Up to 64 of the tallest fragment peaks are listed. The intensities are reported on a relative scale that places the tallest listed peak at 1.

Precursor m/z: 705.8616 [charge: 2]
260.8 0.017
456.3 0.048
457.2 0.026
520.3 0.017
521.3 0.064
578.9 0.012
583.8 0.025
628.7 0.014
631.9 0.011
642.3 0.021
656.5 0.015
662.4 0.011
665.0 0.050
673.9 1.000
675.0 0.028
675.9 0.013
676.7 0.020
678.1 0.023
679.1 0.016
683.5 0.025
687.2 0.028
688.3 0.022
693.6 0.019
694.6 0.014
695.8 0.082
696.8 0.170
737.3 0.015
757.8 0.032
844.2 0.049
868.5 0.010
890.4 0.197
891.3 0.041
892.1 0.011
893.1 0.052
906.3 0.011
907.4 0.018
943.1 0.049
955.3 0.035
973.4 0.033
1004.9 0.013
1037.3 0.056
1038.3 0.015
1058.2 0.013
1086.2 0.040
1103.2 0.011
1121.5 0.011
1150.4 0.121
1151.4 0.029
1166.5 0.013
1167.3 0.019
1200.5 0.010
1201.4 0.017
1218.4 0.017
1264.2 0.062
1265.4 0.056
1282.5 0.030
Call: SRLVSMTDM[+15.9949]LNK
Certainty: high
Next best: none
PTMs: oxidation on M9
Formula: C57H103N17O20S2
Mass error: +5.6 ppm
Share of listed intensity explained: 60%
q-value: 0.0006
Stretches of unproven order: S1-V4, S5-M6, T7-D8, M9-L10, N11-K12
Fragment assignments: {"456.3": "b4", "521.3": "y4", "673.9": "b6", "675.0": "b6 13C", "696.8": "precursor-H2O++", "890.4": "b8", "891.3": "b8 13C", "955.3": "y8", "1150.4": "b10", "1151.4": "b10 13C"}

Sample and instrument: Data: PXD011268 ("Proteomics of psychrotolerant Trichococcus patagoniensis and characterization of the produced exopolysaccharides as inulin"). Sample species: Trichococcus patagoniensis. Cells lysed by French press; 40 µg protein run briefly on SDS gel, Coomassie stained, reduced and carbamidomethylated, cut into 4 slices, in-gel trypsin digestion; nanoLC–LTQ-Orbitrap XL MS/MS. Sample conditions: strain: DSM 18806T; material: cells; treatment: growth at 0 °C; extract: French press lysate, in-gel tryptic digest; fraction: gel slice d. The peptides come from proteins digested with trypsin. Ion dissociation was performed by CID. Expect fragment mass errors of up to 0.5 m/z.